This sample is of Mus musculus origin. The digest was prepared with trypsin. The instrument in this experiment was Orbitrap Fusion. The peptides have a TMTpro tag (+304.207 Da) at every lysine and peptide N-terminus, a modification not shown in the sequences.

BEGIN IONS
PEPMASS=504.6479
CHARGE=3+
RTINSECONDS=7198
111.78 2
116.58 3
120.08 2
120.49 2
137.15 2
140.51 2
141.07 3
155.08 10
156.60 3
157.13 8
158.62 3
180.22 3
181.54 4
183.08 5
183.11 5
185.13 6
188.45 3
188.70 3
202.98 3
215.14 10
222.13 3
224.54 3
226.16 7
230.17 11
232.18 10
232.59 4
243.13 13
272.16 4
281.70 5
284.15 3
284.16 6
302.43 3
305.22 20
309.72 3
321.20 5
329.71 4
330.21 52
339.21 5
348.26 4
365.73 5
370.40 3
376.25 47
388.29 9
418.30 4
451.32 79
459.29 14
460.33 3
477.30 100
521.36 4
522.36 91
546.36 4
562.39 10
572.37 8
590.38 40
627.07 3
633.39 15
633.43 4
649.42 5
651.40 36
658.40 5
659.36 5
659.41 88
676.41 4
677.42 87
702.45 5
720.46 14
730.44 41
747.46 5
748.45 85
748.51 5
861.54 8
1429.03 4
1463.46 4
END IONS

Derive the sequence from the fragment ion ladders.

With m/z 504.6479 and charge 3+, the precursor has a neutral mass of 1510.922 Da.

y series from the C-terminal end, starting value H2O + H+ (19.018):
y1 451.32: +432.30 = K(+304.21)
y2 522.36: +71.04 = A
y3 651.40: +129.04 = E
From the last y ion to the intact peptide (MH+): 860.53 = an unresolved gap

b ions, from the N-terminus, starting at a proton (1.007):
b1 376.25: +375.24 = A with the terminal +304.21
b2 477.30: +101.05 = T
b3 590.38: +113.08 = L/I
b4 677.42: +87.04 = S
b5 748.45: +71.03 = A
b6 861.54: +113.09 = L/I
Whole peptide (MH+, less water) minus the last b ion: 632.38 = an unresolved gap

Result: ATISALEAK, 1510.922 Da (calculated). The ladders do not distinguish L from I.

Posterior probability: 99%
Marked peaks: 157.13: int. AL-CO | 185.13: int. AL | 215.14: int. TI | 226.16: y1++ | 243.13: int. LE | 272.16: int. ISA | 305.22: cleaved tag | 348.26: a1 | 376.25: b1 | 451.32: y1 | 459.29: b2-H2O | 477.30: b2 | 522.36: y2 | 562.39: a3 | 572.37: b3-H2O | 590.38: b3 | 633.39: y3-H2O | 649.42: a4 | 651.40: y3 | 659.41: b4-H2O | 677.42: b4 | 720.46: a5 | 730.44: b5-H2O | 747.46: y4-NH3 | 748.45: b5 | 861.54: b6